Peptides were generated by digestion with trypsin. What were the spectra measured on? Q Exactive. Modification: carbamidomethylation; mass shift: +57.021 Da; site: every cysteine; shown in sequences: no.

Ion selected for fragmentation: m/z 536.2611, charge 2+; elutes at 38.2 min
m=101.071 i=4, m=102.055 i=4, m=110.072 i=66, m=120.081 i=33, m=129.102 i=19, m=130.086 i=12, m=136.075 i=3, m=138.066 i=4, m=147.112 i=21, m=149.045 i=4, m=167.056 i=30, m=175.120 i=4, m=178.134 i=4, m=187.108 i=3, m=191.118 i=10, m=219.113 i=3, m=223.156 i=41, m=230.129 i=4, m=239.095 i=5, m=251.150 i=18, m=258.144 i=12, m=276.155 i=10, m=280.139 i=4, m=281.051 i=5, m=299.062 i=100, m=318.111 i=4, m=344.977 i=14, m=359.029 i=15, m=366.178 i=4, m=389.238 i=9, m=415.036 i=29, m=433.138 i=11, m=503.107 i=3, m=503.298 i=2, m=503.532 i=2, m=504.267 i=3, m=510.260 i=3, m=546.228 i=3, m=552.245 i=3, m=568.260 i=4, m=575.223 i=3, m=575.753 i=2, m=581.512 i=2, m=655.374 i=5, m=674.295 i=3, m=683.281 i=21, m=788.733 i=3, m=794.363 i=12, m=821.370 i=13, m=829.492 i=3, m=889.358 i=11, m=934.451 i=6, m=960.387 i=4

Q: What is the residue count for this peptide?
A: It has 9 residues.

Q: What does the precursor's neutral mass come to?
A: It is 1070.508 Da, since (m/z − 1.00728) × 2 gives that value.

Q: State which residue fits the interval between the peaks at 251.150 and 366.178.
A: The step is 115.028; aspartate (D) has residue mass 115.027 and matches it.

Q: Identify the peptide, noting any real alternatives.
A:
#1 HIDMADLEK [secure, 99%]

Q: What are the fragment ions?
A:
y1	147.112
y2	276.155
y3	389.238
y4	504.267
y7	821.370
y8	934.451
b2	251.150
b3	366.178
b5	568.260
b6	683.281
y1-H2O	129.102
y1-NH3	130.086
y2-H2O	258.144
a2	223.156
int. DMA	318.111
int. DMAD	433.138
imm E	102.055
imm H	110.072